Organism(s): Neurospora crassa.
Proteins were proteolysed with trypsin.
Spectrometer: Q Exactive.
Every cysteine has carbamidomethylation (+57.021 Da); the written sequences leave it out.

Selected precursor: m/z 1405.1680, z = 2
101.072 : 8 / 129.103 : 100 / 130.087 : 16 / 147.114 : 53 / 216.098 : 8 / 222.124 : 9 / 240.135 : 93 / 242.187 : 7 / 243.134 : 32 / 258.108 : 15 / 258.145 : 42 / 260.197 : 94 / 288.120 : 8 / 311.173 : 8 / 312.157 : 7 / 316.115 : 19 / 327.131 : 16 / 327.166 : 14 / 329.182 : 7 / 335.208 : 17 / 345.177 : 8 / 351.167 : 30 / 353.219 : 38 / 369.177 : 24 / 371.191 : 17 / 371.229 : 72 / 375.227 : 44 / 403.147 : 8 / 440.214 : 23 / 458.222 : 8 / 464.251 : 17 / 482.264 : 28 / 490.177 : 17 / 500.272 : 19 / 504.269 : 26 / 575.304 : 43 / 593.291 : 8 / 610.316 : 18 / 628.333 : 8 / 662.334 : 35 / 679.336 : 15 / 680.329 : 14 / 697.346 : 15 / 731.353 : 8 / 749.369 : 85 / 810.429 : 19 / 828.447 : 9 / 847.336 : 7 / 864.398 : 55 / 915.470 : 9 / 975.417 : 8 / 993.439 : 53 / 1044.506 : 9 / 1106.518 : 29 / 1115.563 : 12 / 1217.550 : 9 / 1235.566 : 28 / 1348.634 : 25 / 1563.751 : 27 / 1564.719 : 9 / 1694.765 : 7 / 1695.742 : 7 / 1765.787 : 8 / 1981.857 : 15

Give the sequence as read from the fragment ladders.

Since the precursor at m/z 1405.1680 has charge 2+, its neutral mass is 2808.321 Da.

y-ion series, C-terminus onward, starting at 19.018 (water plus a proton):
y1 147.114: +128.096 = K
y2 260.197: +113.083 = L/I
y3 375.227: +115.030 = D
y4 504.269: +129.042 = E
y5 575.304: +71.035 = A
y6 662.334: +87.030 = S
y7 749.369: +87.035 = S
y8 864.398: +115.029 = D
y9 993.439: +129.041 = E
y10 1106.518: +113.079 = L/I
y11 1235.566: +129.048 = E
y12 1348.634: +113.068 = L/I
y? 1694.765: +346.131 = residues left unassigned
y? 1765.787: +71.022 = A
y? 1981.857: +216.070 = a gap consistent with D + T, or E + S
From the last y ion to the intact peptide (MH+): 827.47 = residues left unassigned

b ladder, starting at 1.007 for a proton, read from the N-terminus:
b2 258.145: +257.138 = a gap consistent with E + K, or R + T
b3 371.229: +113.084 = L/I
b4 500.272: +129.043 = E
b5 628.333: +128.061 = Q
b7 828.447: +200.114 = a gap consistent with L/I + S, or T + V
b8 915.470: +87.023 = S
b9 1044.506: +129.036 = E
b10 1115.563: +71.057 = A

Combined: [gap 257.138]LEQ[gap 200.114]SEA[gap 346.131]LELEDSSAEDLK. These steps give only the mass of each gap. L = Leu or Ile.

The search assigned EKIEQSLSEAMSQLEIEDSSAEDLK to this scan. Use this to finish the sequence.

Gap 257.138 -> EK (257.138)
Gap 200.114 -> SL (200.116)
Gap 346.131 -> MSQ (346.131)
The whole peptide comes to 2808.322 Da, against 2808.321 measured.

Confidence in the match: very high, 99%
Peak identities:
- 101.072: Q immonium
- 129.103: y1-H2O
- 130.087: y1-NH3
- 147.114: y1
- 216.098: int(QS)
- 240.135: b2-H2O
- 242.187: y2-H2O
- 243.134: int(IE)
- 258.108: int(EQ)
- 258.145: b2
- 260.197: y2
- 288.120: int(SEA)
- 311.173: int(QSL-H2O)
- 316.115: int(AED)
- 329.182: int(QSL)
- 353.219: b3-H2O
- 371.191: int(IEQ)
- 371.229: b3
- 375.227: y3
- 403.147: int(SAED)
- 458.222: int(IEQS)
- 482.264: b4-H2O
- 500.272: b4
- 504.269: y4
- 575.304: y5
- 610.316: b5-H2O
- 628.333: b5
- 662.334: y6
- 697.346: b6-H2O
- 731.353: b13 2+
- 749.369: y7
- 810.429: b7-H2O
- 828.447: b7
- 864.398: y8
- 915.470: b8
- 975.417: y9-H2O
- 993.439: y9
- 1044.506: b9
- 1106.518: y10
- 1115.563: b10
- 1217.550: y11-H2O
- 1235.566: y11
- 1348.634: y12
- 1563.751: y14
- 1694.765: y15
- 1765.787: y16
- 1981.857: y18